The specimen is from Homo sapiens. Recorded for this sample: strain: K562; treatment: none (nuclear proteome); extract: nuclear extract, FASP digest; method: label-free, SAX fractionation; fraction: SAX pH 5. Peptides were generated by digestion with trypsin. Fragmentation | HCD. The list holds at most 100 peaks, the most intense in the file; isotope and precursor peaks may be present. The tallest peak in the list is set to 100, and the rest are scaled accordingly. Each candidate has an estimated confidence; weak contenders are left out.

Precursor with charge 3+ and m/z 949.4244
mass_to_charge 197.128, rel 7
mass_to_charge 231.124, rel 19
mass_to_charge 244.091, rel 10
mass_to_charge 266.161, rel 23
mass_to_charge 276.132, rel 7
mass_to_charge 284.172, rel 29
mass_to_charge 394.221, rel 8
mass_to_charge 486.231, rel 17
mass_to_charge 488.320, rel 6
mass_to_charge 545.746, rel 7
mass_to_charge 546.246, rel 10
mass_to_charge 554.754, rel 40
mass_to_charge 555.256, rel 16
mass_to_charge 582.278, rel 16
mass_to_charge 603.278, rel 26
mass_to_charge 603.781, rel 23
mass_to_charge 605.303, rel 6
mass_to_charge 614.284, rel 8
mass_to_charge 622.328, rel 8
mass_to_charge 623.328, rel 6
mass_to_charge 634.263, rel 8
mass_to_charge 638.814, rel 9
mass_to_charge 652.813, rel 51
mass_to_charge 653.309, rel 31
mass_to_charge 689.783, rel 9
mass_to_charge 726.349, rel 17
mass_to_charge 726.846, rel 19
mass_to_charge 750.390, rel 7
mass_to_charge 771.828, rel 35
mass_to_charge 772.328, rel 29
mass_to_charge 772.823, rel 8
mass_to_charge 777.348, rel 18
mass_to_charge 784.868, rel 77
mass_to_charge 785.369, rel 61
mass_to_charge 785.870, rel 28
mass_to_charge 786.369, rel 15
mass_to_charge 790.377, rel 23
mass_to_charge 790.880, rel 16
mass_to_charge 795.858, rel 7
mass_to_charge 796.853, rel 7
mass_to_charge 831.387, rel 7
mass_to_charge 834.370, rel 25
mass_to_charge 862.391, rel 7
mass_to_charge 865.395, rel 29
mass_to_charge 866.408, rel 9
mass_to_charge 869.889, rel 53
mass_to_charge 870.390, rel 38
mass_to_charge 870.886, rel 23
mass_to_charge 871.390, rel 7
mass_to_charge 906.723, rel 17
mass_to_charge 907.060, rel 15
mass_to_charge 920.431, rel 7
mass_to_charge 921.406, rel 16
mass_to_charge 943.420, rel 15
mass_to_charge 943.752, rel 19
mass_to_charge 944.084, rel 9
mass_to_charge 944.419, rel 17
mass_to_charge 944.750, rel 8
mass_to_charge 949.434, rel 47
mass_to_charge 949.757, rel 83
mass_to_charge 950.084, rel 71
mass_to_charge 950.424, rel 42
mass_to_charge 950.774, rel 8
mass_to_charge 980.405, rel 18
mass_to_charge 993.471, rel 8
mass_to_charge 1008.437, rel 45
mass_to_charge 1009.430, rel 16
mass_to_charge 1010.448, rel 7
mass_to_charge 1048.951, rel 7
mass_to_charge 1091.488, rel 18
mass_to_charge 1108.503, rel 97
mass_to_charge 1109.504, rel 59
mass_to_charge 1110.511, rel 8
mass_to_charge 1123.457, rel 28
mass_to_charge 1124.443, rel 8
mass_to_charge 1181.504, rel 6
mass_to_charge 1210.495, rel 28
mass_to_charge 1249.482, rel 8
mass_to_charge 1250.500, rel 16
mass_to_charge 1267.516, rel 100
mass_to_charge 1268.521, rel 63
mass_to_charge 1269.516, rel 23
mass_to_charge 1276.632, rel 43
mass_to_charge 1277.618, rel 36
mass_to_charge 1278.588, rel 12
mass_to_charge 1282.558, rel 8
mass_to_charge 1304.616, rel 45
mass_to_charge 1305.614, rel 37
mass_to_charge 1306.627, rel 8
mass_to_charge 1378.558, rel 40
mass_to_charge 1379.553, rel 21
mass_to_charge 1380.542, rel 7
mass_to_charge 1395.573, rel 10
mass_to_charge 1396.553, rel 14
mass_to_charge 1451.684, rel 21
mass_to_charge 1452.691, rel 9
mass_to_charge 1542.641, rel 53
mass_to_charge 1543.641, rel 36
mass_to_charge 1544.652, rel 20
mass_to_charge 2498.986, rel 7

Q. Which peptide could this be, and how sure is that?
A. KHQEVQDQDPVFQGSDSSGYQSDHK
How sure: 99%

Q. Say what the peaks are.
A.
197.128  PV internal
244.091  QD internal
266.161  b2
276.132  FQ internal
284.172  y2
394.221  b3
486.231  y4
545.746  b9-H2O++
546.246  b9-NH3++
554.754  b9++
555.256  b9++ isotope
603.278  b10++
603.781  b10++ isotope
605.303  b5-NH3
614.284  y5
622.328  b5
623.328  b5 isotope
634.263  y12++
652.813  b11++
653.309  b11++ isotope
689.783  y13-NH3++
726.349  b12++
726.846  b12++ isotope
750.390  b6
771.828  y14++
772.328  y14++ isotope
777.348  y6
790.377  b13++
790.880  b13++ isotope
834.370  y7
862.391  b15++
869.889  y16++
870.390  y16++ isotope
870.886  y16++ 2nd isotope
871.390  y16++ 3rd isotope
906.723  y24+++
907.060  y24+++ isotope
921.406  y8
943.420  prec-H2O+++
943.752  prec-H2O+++ isotope
944.084  prec-H2O+++ 2nd isotope
944.419  prec-H2O+++ 3rd isotope
993.471  b8
1008.437  y9
1048.951  y19++
1091.488  b9-NH3
1108.503  b9
1109.504  b9 isotope
1110.511  b9 2nd isotope
1123.457  y10
1210.495  y11
1250.500  y12-NH3
1267.516  y12
1268.521  y12 isotope
1269.516  y12 2nd isotope
1276.632  a11
1282.558  y23-NH3++
1304.616  b11
1305.614  b11 isotope
1306.627  b11 2nd isotope
1378.558  y13-NH3
1379.553  y13-NH3 isotope
1395.573  y13
1451.684  b12
1452.691  b12 isotope
1542.641  y14
1543.641  y14 isotope
1544.652  y14 2nd isotope